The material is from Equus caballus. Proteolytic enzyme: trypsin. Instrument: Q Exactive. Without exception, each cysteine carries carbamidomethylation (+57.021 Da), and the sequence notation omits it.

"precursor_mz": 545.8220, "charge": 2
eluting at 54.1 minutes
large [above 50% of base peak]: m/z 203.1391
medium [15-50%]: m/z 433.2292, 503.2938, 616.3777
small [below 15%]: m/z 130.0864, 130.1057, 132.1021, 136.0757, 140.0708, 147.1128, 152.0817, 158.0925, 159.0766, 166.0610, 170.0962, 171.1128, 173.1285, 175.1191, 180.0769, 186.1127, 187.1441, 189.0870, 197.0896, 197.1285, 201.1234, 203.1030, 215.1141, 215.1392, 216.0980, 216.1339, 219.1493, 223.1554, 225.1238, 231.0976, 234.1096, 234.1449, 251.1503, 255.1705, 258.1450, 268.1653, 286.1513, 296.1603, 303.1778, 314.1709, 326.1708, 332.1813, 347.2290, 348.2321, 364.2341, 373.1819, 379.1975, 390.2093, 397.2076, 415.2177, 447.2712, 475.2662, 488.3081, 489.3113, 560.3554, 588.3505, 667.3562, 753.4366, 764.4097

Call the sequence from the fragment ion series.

For the precursor at m/z 545.8220 in charge state 2+, the neutral mass is 1089.629 Da.

y series read C-terminus first; origin at water plus a proton (19.018):
y1 175.1191: +156.1013 = R
y 303.1778: +128.0587 = possibly Q, or A + G
y 390.2093: +87.0315 = S
y 503.2938: +113.0845 = L/I
y 616.3777: +113.0839 = L/I
y 753.4366: +137.0589 = H
Subtracting the last y ion from MH+: 337.20 = a gap, left open

Starting from a proton (1.007), the b series reads from the N-terminus:
b 225.1238: +224.1165 = a gap, left open
b 475.2662: +250.1424 = possibly H + L/I
b 588.3505: +113.0843 = L/I

Across the two ladders, b 225.1238 to the complement of y 753.4366: 113.08 = L/I

Putting the steps together: [224.1165 Da]LHLLS[128.0587 Da]R. This is not a full sequence. L = Leu or Ile.

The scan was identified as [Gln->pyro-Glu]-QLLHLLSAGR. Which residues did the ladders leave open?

- [Gln->pyro-Glu]-QL: calculated 224.116, observed 224.1165
- AG: calculated 128.059, observed 128.0587
The whole peptide comes to 1089.629 Da, against 1089.629 measured.

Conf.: 99%
Fragment ions: 175.12 [y1], 303.18 [y3], 390.21 [y4], 503.29 [y5], 616.38 [y6], 753.44 [y7], 225.12 [b2], 475.27 [b4], 588.35 [b5], 158.09 [y1-NH3], 215.11 [y2-NH3], 286.15 [y3-NH3], 373.18 [y4-NH3], 197.13 [a2], 447.27 [a4], 560.36 [a5], 216.10 [internal SAG], 364.23 [internal LLH]